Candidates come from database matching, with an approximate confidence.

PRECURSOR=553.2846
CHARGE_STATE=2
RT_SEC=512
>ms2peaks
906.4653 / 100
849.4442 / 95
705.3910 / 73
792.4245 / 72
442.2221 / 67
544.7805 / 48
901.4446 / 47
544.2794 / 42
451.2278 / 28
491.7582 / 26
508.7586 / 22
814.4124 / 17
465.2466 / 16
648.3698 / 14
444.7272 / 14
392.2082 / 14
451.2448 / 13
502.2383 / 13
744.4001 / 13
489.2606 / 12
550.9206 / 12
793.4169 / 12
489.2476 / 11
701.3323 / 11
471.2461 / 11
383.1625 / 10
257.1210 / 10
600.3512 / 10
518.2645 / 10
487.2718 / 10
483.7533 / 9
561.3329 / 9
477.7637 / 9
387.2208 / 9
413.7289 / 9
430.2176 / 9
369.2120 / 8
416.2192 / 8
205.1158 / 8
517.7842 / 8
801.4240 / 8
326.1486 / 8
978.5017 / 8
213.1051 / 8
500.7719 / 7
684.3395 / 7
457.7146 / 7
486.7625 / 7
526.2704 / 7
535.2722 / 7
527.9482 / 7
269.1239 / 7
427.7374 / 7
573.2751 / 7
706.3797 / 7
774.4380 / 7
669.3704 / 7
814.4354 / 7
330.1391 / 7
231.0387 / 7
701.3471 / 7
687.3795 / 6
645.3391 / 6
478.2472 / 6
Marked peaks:
y2 +VS: 205.1158
y5 +RIS: 561.3329
y6 +S: 648.3698
y7 +G: 705.3910
y8 +S: 792.4245
y9 +G: 849.4442
y10 +G: 906.4653
y11 2+ +A: 489.2606
b4: 257.1210
b9: 701.3323
b10 +I: 814.4124
b11 +S: 901.4446
b11 2+: 451.2278
b12 2+ +V: 500.7719
y4-H2O: 387.2208
y7-H2O: 687.3795
y9-H2O 2+: 416.2192
y10-H2O 2+: 444.7272
y12-H2O 2+: 508.7586
b6-H2O: 383.1625
b11-H2O 2+: 442.2221
b12-H2O 2+: 491.7582
precursor-H2O 2+: 544.2794
precursor-NH3 2+: 544.7805
Best match: AGAGGSGSRISVS
Conf.: very high, 99%
Other candidates: nothing close
Modifications: none
Formula: C43H76N16O18
Monoisotopic mass: 1104.5523 Da
Share of listed intensity explained: 68%
Protein match: Keratin, type I cytoskeletal 18 (Krt18, P05784)
Protein's organism: Mus musculus

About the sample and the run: Material from Mus musculus was analysed. Sample conditions: material: pancreas; extract: endogenous peptide extract. No enzymatic digestion preceded the measurement of these peptides. Measurements were performed with timsTOF HT as the instrument.